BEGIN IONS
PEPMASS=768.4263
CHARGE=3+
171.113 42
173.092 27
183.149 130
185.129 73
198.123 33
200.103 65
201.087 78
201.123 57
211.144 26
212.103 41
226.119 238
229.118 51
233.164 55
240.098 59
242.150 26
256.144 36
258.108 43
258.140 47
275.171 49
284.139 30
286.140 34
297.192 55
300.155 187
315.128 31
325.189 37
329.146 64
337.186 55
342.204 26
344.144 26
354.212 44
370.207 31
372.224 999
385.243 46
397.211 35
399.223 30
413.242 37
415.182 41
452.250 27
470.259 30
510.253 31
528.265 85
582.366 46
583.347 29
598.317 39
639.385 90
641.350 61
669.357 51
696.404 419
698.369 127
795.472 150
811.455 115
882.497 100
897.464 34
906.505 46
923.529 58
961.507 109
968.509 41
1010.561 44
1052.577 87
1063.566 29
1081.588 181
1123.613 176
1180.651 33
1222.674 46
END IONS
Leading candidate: LADIDLGLAQAVAEQVGGPIPQK (secure)
Modifications: none; Elemental formula: C102H171N27O33; Mass error: +1.7 ppm; Share of listed intensity explained: 88%; Order not shown by the fragments: L1-A2, P19-I20, Q22-K23
Assignments: 372.22 y3; 696.40 y7; 226.12 int PQ; 300.16 b3; 1081.59 b11; 1123.61 y11; 795.47 y8; 183.15 int PI-CO; 698.37 b7; 811.46 b8; 882.50 b9; 639.39 y6; 1052.58 y10; 528.27 b5; 201.09 int AE; 185.13 b2; 200.10 int AQ; 329.15 int AEQ; 641.35 b6; 240.10 int EQ-H2O; 923.53 y9; 201.12 int DI-CO; 229.12 int DI; 275.17 y2; 258.14 y2-NH3; 1222.67 y12; 906.51 y9-NH3; 385.24 a4; 582.37 y5; 354.21 y3-H2O; 1010.56 b10; 258.11 int EQ; 171.11 int LG; 415.18 int ADID; 212.10 int GGP; 325.19 int GGPI; 413.24 b4; 286.14 int DLG; 1180.65 b12; 198.12 int PQ-CO; 510.25 b5-H2O; 370.21 int GLAQ; 399.22 int IDLG; 1063.57 b11-H2O; 173.09 int AE-CO; 242.15 int GLA; 342.20 int IDL; 344.14 int DID; 211.14 int PI

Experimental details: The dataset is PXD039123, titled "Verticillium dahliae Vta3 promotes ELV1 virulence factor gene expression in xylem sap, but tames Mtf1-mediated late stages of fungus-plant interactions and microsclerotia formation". The material is from Verticillium dahliae JR2. The sample: strain: JR2; material: mycelium; medium: potato dextrose medium; time: 5 days growth; extract: GFP-Trap pull-down eluate. The peptides come from proteins digested with trypsin. MS instrument: Q Exactive HF. Fragment peaks have been charge-reduced to 1+ wherever their charge could be determined.